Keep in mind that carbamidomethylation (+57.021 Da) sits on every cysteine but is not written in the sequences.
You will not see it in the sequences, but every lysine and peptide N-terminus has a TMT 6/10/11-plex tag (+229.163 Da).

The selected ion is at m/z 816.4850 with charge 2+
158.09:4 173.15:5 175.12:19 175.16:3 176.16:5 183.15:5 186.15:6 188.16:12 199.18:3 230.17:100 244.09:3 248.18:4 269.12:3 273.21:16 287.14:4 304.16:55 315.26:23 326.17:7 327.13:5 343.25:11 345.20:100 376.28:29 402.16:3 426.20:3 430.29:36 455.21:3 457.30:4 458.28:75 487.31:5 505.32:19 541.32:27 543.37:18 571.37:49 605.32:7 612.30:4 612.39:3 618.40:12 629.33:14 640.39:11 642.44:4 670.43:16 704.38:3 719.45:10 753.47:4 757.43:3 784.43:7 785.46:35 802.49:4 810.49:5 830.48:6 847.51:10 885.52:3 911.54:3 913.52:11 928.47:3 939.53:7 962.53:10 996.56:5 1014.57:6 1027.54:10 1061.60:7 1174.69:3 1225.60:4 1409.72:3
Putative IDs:
* DLLVDQTIEK: 0.60
* DLIVDQTIEK: 0.40
These differ only by I and L, which have the same mass.
Fragment matches (top candidate): intact tag (230.17), int. DQ (244.09), b1 (345.20), y1 (376.28), a2 (430.29), b2 (458.28), y2-18 (487.31), y2 (505.32), a3 (543.37), b3 (571.37), y3 (618.40), a4 (642.44), b4 (670.43), y4 (719.45), b5 (785.46), y5-17 (830.48), y5 (847.51), a6 (885.52), b6 (913.52), y6 (962.53), b7-18 (996.56), b7 (1014.57), y7 (1061.60), y8 (1174.69)

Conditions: The specimen is from Rattus norvegicus. Conditions of this sample: material: whole brain. The digestion used trypsin. Mass spectrometer: Orbitrap Fusion. Fragmentation method: HCD.